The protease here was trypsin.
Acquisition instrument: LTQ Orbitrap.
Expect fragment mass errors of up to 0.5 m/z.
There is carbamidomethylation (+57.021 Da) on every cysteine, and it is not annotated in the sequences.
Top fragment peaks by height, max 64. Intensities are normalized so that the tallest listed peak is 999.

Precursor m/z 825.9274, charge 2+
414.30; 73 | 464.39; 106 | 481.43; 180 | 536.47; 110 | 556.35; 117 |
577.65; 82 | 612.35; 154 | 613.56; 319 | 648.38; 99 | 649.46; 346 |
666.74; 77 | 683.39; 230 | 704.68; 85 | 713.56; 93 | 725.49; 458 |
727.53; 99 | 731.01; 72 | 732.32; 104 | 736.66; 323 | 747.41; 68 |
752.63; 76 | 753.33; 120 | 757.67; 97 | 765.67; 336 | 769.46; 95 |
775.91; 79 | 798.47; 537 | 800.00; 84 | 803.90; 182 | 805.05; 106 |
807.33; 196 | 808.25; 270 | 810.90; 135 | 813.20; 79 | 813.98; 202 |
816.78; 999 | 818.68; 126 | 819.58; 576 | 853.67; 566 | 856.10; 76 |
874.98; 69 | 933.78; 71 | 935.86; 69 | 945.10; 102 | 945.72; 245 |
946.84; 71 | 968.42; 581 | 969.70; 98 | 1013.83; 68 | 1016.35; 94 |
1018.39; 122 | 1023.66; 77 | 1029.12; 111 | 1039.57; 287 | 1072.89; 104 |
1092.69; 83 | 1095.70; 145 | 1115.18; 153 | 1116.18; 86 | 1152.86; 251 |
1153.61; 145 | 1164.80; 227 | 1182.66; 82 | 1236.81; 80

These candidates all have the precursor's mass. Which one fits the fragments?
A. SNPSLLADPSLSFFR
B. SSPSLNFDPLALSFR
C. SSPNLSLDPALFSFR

Result: A, SNPSLLADPSLSFFR.

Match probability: 99%
Ions assigned: b5-18 (481.43) | y4 (556.35) | b6 (612.35) | b7 (683.39) | y13^2 (725.49) | b8 (798.47) | precursor-18^2 (816.78) | y7 (853.67) | y8 (968.42) | y9 (1039.57) | b11 (1095.70) | y10 (1152.86) | b12 (1182.66)